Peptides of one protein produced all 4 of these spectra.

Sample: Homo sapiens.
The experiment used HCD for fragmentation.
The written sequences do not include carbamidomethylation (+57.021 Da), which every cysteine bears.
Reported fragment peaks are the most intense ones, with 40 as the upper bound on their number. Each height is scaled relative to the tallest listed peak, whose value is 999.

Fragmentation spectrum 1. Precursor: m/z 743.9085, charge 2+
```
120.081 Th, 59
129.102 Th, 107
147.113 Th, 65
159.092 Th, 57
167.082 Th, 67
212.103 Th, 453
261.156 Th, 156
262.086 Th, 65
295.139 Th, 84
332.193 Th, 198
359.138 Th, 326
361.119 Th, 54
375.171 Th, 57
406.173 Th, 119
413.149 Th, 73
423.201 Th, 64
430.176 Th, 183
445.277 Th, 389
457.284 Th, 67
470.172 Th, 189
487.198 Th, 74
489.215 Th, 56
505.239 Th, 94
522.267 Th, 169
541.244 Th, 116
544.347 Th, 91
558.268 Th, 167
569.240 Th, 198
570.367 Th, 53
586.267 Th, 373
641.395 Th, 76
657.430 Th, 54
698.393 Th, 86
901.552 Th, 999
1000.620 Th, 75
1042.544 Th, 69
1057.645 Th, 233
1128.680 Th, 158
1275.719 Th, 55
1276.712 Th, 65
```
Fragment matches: {"y1 +K": 147.113, "y2 +N": 261.156, "y3 +A": 332.193, "y4 +L": 445.277, "y5 +V": 544.347, "y6 +L": 657.430, "y8 +PF": 901.552, "y9 +V": 1000.620, "y10 +G": 1057.645, "y11 +A": 1128.680, "y12 +M(+15.99)": 1275.719, "b2 +PN": 212.103, "b3 +M(+15.99)": 359.138, "b4 +A": 430.176, "b5 +G": 487.198, "b6 +V": 586.267, "b10": 1042.544, "y1-H2O": 129.102, "b3-CH4SO": 295.139, "b4-NH3": 413.149, "b5-CH4SO": 423.201, "b5-NH3": 470.172, "b6-CH4SO": 522.267, "b6-NH3": 569.240, "b13-CH4SO": 1276.712, "a6": 558.268, "internal NM(+15.99)": 262.086, "internal M(+15.99)AGV": 375.171, "internal VPFL": 457.284, "internal PFLVL": 570.367, "immonium F": 120.081}
Best match: PNM(+15.99)AGVPFLVLANK
Posterior probability: 99%

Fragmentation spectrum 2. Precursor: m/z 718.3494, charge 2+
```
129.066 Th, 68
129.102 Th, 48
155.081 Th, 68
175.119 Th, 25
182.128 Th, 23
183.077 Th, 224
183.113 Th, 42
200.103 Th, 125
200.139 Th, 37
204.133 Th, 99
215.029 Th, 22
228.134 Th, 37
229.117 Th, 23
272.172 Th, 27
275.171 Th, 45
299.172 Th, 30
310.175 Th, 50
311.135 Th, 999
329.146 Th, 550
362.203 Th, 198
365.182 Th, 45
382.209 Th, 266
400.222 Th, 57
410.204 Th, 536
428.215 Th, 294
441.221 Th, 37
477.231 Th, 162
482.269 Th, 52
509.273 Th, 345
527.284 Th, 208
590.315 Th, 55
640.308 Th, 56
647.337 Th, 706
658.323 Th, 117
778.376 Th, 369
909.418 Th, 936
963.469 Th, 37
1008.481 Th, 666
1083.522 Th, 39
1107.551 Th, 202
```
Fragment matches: {"y2 +GK": 204.133, "y3 +A": 275.171, "y4 +S": 362.203, "y5 +D": 477.231, "y6 +L": 590.315, "y7 +G": 647.337, "y8 +M": 778.376, "y9 +M": 909.418, "y10 +V": 1008.481, "y11 +V": 1107.551, "b3 +EAQ": 329.146, "b4 +V": 428.215, "b5 +V": 527.284, "b6 +M": 658.323, "y1-H2O": 129.102, "b2-H2O": 183.077, "b3-H2O": 311.135, "b4-H2O": 410.204, "b5-H2O": 509.273, "b6-H2O": 640.308, "a4": 400.222, "internal AG": 129.066, "internal AQ": 200.103, "internal QV-CO": 200.139, "internal QV": 228.134, "internal LD": 229.117, "internal AQV": 299.172}
Best match: EAQVVMMGLDSAGK
Posterior probability: 99%

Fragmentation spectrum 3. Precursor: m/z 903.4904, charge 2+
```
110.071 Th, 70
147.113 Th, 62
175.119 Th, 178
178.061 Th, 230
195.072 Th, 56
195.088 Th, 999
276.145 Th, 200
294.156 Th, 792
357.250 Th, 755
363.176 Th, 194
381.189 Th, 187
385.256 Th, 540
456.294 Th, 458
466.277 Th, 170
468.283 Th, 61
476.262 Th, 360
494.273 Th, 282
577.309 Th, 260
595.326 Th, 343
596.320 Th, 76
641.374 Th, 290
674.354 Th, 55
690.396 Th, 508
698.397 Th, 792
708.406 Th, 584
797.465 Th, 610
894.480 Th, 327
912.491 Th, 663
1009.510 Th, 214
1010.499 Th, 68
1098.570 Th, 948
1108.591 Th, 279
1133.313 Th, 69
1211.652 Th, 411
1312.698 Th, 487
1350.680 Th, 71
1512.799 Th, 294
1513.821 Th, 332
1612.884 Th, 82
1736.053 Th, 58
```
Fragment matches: {"y1 +R": 175.119, "y3 +PL": 385.256, "y4 +A": 456.294, "y6 +GQ": 641.374, "y7 +G": 698.397, "y8 +V": 797.465, "y9 +D": 912.491, "y10 +W": 1098.570, "y11 +L": 1211.652, "y12 +T": 1312.698, "b2 +GH": 195.088, "b3 +V": 294.156, "b4 +S": 381.189, "b5 +L": 494.273, "b6 +T": 595.326, "b7 +L": 708.406, "b8 +W": 894.480, "b9 +D": 1009.510, "b13": 1350.680, "b3-H2O": 276.145, "b4-H2O": 363.176, "b5-H2O": 476.262, "b6-H2O": 577.309, "b7-H2O": 690.396, "a5": 466.277, "immonium H": 110.071}
Best match: GHVSLTLWDVGGQAPLR
Posterior probability: 99%

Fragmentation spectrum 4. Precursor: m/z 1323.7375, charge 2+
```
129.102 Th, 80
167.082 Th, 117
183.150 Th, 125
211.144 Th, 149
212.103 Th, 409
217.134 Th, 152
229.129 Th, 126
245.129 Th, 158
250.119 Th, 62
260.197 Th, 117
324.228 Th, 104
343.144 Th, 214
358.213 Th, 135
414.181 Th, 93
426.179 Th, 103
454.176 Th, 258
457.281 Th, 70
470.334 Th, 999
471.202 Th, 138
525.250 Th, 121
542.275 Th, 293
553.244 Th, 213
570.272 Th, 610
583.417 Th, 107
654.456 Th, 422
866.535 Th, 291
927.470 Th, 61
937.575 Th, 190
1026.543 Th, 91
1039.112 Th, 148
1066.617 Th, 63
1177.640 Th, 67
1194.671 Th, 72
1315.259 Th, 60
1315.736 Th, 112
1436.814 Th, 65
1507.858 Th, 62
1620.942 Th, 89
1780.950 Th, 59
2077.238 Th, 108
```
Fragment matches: {"y2 +LK": 260.197, "y4 +PL": 470.334, "y5 +L": 583.417, "y6 +A": 654.456, "y8 +PD": 866.535, "y9 +A": 937.575, "y10 +E": 1066.617, "y11 +Q": 1194.671, "y13 +NK": 1436.814, "y14 +A": 1507.858, "y15 +L": 1620.942, "y19^2": 1039.112, "b2 +PN": 212.103, "b3 +M": 343.144, "b4 +A": 414.181, "b5 +G": 471.202, "b6 +V": 570.272, "b9 +PFL": 927.470, "b10 +V": 1026.543, "b17": 1780.950, "y1-H2O": 129.102, "y11-NH3": 1177.640, "b5-NH3": 454.176, "b6-NH3": 553.244, "a6": 542.275, "internal LP-CO": 183.150, "internal LP": 211.144, "internal PF-CO": 217.134, "internal PF": 245.129, "internal LPL": 324.228, "internal PFL": 358.213, "internal VPFL": 457.281}
Best match: PNMAGVPFLVLANKQEAPDALPLLK
Posterior probability: 99%

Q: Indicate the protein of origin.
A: ADP-ribosylation factor-like protein 11 (ARL11, Q969Q4).

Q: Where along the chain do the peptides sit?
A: EAQVVMMGLDSAGK (12-25), GHVSLTLWDVGGQAPLR (55-71), PNMAGVPFLVLANK (110-123), PNMAGVPFLVLANKQEAPDALPLLK (110-134).

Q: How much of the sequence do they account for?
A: Together they cover 56 out of 196 residues (29%).